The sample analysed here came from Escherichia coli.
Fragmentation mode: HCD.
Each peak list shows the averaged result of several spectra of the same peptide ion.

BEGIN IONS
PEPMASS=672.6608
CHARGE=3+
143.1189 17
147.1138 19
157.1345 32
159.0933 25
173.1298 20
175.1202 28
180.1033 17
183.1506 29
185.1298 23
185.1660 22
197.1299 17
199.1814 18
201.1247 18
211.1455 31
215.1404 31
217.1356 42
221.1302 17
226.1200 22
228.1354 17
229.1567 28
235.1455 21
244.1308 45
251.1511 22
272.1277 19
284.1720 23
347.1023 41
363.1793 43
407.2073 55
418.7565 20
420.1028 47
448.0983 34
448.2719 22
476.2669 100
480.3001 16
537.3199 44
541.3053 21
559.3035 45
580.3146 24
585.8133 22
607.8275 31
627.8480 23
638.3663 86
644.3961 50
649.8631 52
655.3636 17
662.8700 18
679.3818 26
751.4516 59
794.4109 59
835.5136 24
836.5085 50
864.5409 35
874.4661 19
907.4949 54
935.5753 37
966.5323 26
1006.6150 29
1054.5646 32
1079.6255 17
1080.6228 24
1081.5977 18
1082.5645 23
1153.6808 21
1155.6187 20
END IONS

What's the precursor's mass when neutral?
M = (m/z − 1.00728) × 3 = 2014.961 Da.

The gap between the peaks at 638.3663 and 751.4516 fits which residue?
The gap is 113.0853, which matches leucine or isoleucine (L/I), residue mass 113.0841.

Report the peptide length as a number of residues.
20 amino acid residues.

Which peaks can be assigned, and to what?
147.1138 y1 +K | 284.1720 y2 +H | 480.3001 y4 +PV | 537.3199 y5 +G | 638.3663 y6 +T | 751.4516 y7 +I | 864.5409 y8 +L | 935.5753 y9 +A | 1006.6150 y10 +A | 1153.6808 y11 +F | 347.1023 b4

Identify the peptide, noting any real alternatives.
ACDGCLNGEFAALITGPVHK
Assignment confidence: high, 99%

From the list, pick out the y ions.
y1, y2, y4, y5, y6, y7, y8, y9, y10 and y11.